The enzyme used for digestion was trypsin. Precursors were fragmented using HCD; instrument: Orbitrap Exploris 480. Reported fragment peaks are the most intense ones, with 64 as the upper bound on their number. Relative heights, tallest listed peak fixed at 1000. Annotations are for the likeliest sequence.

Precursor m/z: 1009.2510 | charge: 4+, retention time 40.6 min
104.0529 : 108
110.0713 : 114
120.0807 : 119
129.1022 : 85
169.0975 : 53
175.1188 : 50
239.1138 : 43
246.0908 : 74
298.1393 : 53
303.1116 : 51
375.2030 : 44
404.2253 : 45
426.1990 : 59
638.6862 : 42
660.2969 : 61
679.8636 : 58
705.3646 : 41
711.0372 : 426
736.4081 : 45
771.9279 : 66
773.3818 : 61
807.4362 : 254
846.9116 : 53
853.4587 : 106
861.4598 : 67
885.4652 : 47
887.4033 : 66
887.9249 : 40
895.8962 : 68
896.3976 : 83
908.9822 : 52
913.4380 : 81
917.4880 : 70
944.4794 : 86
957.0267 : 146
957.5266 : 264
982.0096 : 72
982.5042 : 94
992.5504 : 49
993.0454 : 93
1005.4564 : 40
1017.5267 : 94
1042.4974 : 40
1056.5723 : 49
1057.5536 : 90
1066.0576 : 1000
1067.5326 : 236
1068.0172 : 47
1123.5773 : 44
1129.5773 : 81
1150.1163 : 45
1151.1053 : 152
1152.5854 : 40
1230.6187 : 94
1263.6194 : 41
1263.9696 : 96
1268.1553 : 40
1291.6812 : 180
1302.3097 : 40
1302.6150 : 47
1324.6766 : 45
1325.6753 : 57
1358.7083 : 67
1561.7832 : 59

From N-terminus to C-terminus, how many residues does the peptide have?
36 residues in total.

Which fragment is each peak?
y1 +R at 175.1188, y7 at 807.4362, y7^2 at 404.2253, y10 +GQH at 1129.5773, y11 +T at 1230.6187, y12 +K at 1358.7083, y12^2 at 679.8636, y13^2 +I at 736.4081, y14^2 +A at 771.9279, y15^2 +Y at 853.4587, y16^2 +Q at 917.4880, y17^2 +E at 982.0096, y18^2 +A at 1017.5267, y19^2 +P at 1066.0576, y19^3 at 711.0372, y21^2 +GL at 1151.1053, y23^2 +SF at 1268.1553, y24^2 +D at 1325.6753, y34^3 at 1263.6194, b2 +MN at 246.0908, b3 +G at 303.1116, b8 at 913.4380, b16^2 at 895.8962, y16-17^2 at 908.9822, y19-17^2 at 1057.5536, b8-17 at 896.3976, int. PA at 169.0975, int. PAE at 298.1393, int. PAEQ at 426.1990, int. PAEQYA at 660.2969, imm. M at 104.0529, imm. H at 110.0713, imm. F at 120.0807, y17^2 M+1 at 982.5042

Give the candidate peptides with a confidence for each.
MNGFNVLHPMGWDSFGLPAEQYAIKTGQHPSVTTFR
P(correct): 90%

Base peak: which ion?
m/z 1066.0576 is identified as y19^2, representing the last 19 residues (PAEQYAIKTGQHPSVTTFR), charge 2+.

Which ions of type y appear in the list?
y1, y7, y10, y11, y12, y13, y14, y15, y16, y17, y18, y19, y21, y23, y24 and y34.

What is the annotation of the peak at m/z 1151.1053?
The peak at m/z 1151.1053 belongs to y21^2, i.e. the last 21 residues (GLPAEQYAIKTGQHPSVTTFR), charge 2+.

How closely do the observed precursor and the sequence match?
Error in ppm: +8.6 (calculated m/z 1009.2424).